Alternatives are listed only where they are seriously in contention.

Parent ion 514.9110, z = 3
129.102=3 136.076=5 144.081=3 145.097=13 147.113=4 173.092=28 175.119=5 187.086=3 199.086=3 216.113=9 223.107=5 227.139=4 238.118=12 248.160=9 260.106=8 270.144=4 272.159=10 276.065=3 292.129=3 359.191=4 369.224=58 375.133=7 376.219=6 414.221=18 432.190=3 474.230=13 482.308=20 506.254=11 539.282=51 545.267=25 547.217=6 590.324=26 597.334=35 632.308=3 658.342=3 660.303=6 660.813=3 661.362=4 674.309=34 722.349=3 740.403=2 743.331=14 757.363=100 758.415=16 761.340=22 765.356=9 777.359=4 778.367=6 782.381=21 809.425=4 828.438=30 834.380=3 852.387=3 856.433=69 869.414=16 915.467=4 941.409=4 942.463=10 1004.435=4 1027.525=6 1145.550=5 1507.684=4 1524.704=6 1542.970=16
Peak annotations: no ion series assigned
Peptide call: unknown

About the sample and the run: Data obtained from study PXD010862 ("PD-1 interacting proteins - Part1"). The analysed material came from Mus musculus. Experimental condition: material: CD4+ effector T cells; extract: Strep-Tactin affinity purification of PD-1 complexes. Digestion enzyme: trypsin. Instrument | Orbitrap Fusion Lumos. Note that fragments of known charge are reported as if singly charged.